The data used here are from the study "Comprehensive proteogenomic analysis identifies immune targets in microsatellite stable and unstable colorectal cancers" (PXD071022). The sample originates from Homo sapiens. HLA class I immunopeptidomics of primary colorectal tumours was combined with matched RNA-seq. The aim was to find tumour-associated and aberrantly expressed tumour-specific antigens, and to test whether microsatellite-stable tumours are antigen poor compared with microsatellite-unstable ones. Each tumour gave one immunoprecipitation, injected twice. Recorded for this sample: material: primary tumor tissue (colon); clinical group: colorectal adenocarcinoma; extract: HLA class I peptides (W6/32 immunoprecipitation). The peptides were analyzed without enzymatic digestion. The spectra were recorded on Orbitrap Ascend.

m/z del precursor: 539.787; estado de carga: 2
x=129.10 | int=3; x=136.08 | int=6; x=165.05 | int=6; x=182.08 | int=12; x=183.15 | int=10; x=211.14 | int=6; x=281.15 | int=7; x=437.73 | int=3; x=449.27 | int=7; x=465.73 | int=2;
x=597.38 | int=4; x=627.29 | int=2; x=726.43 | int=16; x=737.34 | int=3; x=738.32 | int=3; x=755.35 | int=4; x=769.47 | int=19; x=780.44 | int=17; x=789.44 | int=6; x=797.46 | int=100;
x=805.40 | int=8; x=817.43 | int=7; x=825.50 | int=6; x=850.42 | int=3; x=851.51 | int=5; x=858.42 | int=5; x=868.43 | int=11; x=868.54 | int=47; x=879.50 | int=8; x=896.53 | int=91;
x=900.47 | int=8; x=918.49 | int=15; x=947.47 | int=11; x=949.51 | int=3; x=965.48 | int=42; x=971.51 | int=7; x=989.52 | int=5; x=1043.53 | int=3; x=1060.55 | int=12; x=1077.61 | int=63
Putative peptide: LPLQNNHTAA
Posterior probability: 99%
Close rivals: none close
PTMs: none | Elemental formula: C46H75N15O15 | Monoisotopic mass: 1077.5567 Da | Protein: Retinoblastoma-associated protein (RB1, P06400) | Residues: 594-603 | Species: Homo sapiens | Residues whose order the peaks leave open: N5-H7
Assignments:
x=129.10 | int=3 | id=none; x=136.08 | int=6 | id=none; x=165.05 | int=6 | id=none; x=182.08 | int=12 | id=none; x=183.15 | int=10 | id=a2; x=211.14 | int=6 | id=b2; x=281.15 | int=7 | id=none; x=437.73 | int=3 | id=none; x=449.27 | int=7 | id=none; x=465.73 | int=2 | id=none;
x=597.38 | int=4 | id=none; x=627.29 | int=2 | id=y6; x=726.43 | int=16 | id=none; x=737.34 | int=3 | id=y7-H2O; x=738.32 | int=3 | id=y7-NH3; x=755.35 | int=4 | id=y7; x=769.47 | int=19 | id=none; x=780.44 | int=17 | id=none; x=789.44 | int=6 | id=a7; x=797.46 | int=100 | id=none;
x=805.40 | int=8 | id=none; x=817.43 | int=7 | id=b7; x=825.50 | int=6 | id=none; x=850.42 | int=3 | id=y8-H2O; x=851.51 | int=5 | id=none; x=858.42 | int=5 | id=none; x=868.43 | int=11 | id=y8; x=868.54 | int=47 | id=none; x=879.50 | int=8 | id=none; x=896.53 | int=91 | id=none;
x=900.47 | int=8 | id=b8-H2O; x=918.49 | int=15 | id=b8; x=947.47 | int=11 | id=y9-H2O; x=949.51 | int=3 | id=none; x=965.48 | int=42 | id=y9; x=971.51 | int=7 | id=b9-H2O; x=989.52 | int=5 | id=b9; x=1043.53 | int=3 | id=none; x=1060.55 | int=12 | id=none; x=1077.61 | int=63 | id=none
Apparently also in the isolation window: KARIQEAVY/2 at m/z 539.31, with y1 182.08, y2 281.15, b5 597.38, b6 726.43, b7 797.46, b8 896.53, y8 949.51